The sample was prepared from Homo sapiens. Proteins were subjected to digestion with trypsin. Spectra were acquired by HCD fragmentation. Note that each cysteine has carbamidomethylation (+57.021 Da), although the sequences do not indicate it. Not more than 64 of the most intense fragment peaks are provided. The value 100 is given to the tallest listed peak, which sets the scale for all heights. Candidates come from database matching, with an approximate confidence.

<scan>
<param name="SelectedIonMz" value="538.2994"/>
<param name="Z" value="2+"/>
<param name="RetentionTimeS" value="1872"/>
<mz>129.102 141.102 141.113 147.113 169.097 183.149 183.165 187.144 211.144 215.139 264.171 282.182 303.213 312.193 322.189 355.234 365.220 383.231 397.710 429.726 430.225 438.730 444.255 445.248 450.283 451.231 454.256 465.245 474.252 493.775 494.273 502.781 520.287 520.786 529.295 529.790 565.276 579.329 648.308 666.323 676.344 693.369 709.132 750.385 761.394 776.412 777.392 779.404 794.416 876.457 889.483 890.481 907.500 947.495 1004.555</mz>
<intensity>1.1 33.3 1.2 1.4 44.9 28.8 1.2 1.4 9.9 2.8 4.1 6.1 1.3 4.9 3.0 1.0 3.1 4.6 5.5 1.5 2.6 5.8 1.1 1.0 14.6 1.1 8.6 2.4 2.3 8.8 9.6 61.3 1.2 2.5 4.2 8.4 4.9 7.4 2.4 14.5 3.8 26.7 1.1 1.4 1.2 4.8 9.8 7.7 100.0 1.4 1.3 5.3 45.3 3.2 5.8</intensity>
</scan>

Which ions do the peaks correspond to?
y(1)+ +K (147.113); y(2)+ +R (303.213); y(3)+ +F (450.283); y(4)+ +E (579.329); y(5)+ +N (693.369); y(6)+ +T (794.416); y(6)++ (397.710); y(7)+ +I (907.500); y(7)++ (454.256); y(8)+ +P (1004.555); y(8)++ (502.781); b(2)+ +AP (169.097); b(3)+ +I (282.182); b(4)+ +T (383.231); b(8)++ (465.245); y(1)-H2O+ (129.102); y(5)-NH3+ (676.344); y(6)-H2O+ (776.412); y(6)-NH3+ (777.392); y(7)-H2O+ (889.483); y(7)-NH3+ (890.481); y(7)-H2O++ (445.248); y(8)-H2O++ (493.775); b(3)-H2O+ (264.171); b(4)-H2O+ (365.220); a(2)+ (141.102); a(4)+ (355.234); prec-H2O++ (529.295); prec-NH3++ (529.790); internal-PI-CO (183.149); internal-IT-CO (187.144); internal-PI (211.144); internal-IT (215.139); internal-PIT (312.193); y(8)-H2O++ 13C (494.273)

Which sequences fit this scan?
APITNEFRK, probability 99%

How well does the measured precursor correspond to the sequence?
The error is +1.9 ppm, given a calculated m/z of 538.2984.

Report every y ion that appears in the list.
y1, y2, y3, y4, y5, y6, y7 and y8.